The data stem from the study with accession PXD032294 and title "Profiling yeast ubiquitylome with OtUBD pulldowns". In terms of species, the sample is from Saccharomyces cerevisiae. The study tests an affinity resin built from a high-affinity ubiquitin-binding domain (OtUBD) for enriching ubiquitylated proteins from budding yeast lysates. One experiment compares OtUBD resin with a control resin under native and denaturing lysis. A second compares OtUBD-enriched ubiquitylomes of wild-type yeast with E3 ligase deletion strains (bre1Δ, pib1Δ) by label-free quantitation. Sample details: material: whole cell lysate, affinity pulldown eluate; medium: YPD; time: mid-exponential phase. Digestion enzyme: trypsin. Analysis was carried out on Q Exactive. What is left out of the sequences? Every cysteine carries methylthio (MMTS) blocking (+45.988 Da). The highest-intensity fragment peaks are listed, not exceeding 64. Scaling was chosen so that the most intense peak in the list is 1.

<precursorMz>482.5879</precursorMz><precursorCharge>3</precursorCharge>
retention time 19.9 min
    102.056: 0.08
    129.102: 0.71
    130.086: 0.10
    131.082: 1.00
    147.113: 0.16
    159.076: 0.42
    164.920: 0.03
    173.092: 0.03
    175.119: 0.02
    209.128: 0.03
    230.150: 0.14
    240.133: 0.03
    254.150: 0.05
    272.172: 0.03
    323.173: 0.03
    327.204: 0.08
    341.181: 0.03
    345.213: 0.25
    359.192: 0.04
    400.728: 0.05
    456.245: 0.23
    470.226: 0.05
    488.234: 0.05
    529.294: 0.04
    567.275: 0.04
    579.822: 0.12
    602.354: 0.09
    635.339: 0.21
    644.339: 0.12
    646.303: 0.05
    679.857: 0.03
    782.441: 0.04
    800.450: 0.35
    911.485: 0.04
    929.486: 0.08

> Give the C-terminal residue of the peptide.
K = lysine.

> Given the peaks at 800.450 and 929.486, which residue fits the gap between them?
Subtraction gives 129.036, which matches the residue mass of glutamate (E) (129.043).

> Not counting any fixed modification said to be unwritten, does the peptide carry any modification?
The answer is no.

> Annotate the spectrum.
102.056 Imm-E | 129.102 y1-H2O+ | 130.086 y1-NH3+ | 131.082 a2+ | 147.113 y1+ | 159.076 b2+ | 230.150 y2-H2O+ | 327.204 y3-H2O+ | 341.181 internal ETK-H2O | 345.213 y3+ | 359.192 internal ETK | 400.728 y7++ | 456.245 y4-H2O+ | 488.234 internal ETKE | 529.294 y9++ | 579.822 y10++ | 602.354 y5+ | 635.339 y11-H2O++ | 644.339 y11++ | 646.303 b6+ | 679.857 y12++ | 782.441 y7-H2O+ | 800.450 y7+ | 911.485 y8-H2O+ | 929.486 y8+

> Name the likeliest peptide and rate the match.
SAETKEPTKEPTK (confident)

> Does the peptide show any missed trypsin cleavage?
2 found, after K5 and K9.

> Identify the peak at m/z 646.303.
That's b6+ at m/z 646.303, in other words the first 6 residues (SAETKE), charge 1+.

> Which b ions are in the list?
b2 and b6.